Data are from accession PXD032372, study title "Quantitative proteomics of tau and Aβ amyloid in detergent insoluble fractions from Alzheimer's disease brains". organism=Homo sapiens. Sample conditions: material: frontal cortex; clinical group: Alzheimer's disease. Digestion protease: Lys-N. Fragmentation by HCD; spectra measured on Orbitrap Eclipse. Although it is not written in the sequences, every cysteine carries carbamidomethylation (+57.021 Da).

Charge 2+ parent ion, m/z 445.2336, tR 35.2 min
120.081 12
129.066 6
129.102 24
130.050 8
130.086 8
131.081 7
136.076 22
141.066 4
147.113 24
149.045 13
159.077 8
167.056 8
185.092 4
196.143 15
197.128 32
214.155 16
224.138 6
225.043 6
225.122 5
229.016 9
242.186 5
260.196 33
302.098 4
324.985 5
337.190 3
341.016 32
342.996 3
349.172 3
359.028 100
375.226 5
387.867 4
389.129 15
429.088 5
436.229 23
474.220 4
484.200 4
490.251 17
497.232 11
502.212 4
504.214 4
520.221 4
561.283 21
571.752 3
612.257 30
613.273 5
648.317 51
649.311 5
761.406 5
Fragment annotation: 648.317: y6, 260.196: y2, 612.257: b6-18, 147.113: y1, 129.102: y1-18, 436.229: p-18^2, 561.283: y5, 490.251: y4, 214.155: a2, 389.129: SADD internal, 497.232: b5-18, 130.086: y1-17, 224.138: b2-18, 225.122: b2-17, 375.226: y3, 761.406: y7, 242.186: y2-18, 302.098: ADD internal
Candidate peptides:
  QLSADDLK (99%)
Modified residues: none; Precursor error: -2.9 ppm; Share of listed intensity explained: 47%; Cleavages seen: 7 of 7; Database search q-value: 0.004; From protein: 2',3'-cyclic-nucleotide 3'-phosphodiesterase (CNP, P09543); Organism: Homo sapiens; Observed mass: 888.453 Da; Specificity: one end was not made by the enzyme; Order not shown by the fragments: none